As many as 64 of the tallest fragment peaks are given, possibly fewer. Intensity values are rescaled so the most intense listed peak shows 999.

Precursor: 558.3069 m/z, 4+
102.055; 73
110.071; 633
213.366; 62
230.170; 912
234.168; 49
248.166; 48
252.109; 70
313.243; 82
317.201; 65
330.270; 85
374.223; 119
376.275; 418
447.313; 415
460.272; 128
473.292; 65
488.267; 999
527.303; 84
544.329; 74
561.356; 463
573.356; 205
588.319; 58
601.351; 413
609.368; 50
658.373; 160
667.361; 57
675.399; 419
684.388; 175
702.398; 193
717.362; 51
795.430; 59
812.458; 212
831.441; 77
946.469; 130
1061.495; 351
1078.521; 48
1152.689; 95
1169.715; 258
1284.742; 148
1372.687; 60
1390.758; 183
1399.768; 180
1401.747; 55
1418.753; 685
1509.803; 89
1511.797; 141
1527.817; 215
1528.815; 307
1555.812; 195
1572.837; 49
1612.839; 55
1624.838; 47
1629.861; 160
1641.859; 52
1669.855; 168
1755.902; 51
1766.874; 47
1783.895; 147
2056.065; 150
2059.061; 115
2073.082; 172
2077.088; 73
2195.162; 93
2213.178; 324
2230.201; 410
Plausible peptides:
1. (+229.16)-SGNLTEDDK(+229.16)HNNAK(+229.16), probability 99%
Modified residues: a TMT 6/10/11-plex tag on the N-terminus, a TMT 6/10/11-plex tag on K9 and a TMT 6/10/11-plex tag on K14
Chemical formula: C85[13C]12H159N24[15N]3O32
Monoisotopic mass: 2229.1958 Da
Mass error: +1.2 ppm
Explained intensity: 86%
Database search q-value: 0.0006
Protein match: Plastin-3 (PLS3, P13797)
Location: 574-587
Neutral mass: 2229.198 Da
Order taken from the database: none
Peaks accounted for: y1 at 376.275, y2 at 447.313, y3 at 561.356, y4 at 675.399, y5 at 812.458, y6 at 1169.715, y7 at 1284.742, y8 at 1399.768, y9 at 1528.815, y10 at 1629.861, b1 at 317.201, b2 at 374.223, b3 at 488.267, b4 at 601.351, b5 at 702.398, b6 at 831.441, b7 at 946.469, b8 at 1061.495, b9 at 1418.753, b10 at 1555.812, b11 at 1669.855, b12 at 1783.895, y3-NH3 at 544.329, y4-NH3 at 658.373, y5-NH3 at 795.430, y6-NH3 at 1152.689, y9-NH3 at 1511.797, y10-NH3 at 1612.839, b5-H2O at 684.388, b12-NH3 at 1766.874, a3 at 460.272, a4 at 573.356, a9 at 1390.758, a10 at 1527.817, a11 at 1641.859, a12 at 1755.902, precursor at 2230.201, HN internal at 252.109, DK(+229.16) internal at 473.292, DDK(+229.16) internal at 588.319, K(+229.16)HN internal at 609.368, EDDK(+229.16) internal at 717.362, Imm-E at 102.055, Imm-H at 110.071, cleaved tag at 230.170

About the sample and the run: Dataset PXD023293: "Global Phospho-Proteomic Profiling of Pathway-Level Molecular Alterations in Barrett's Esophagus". The material is from Homo sapiens. Experimental condition: material: esophageal biopsy; multiplexed: Barrett's esophagus, paired adjacent normal and non-Barrett's control biopsies. Digest: trypsin. The spectra were recorded on Q Exactive HF-X. Where isotope peaks gave a fragment's charge, it was converted to its singly charged m/z.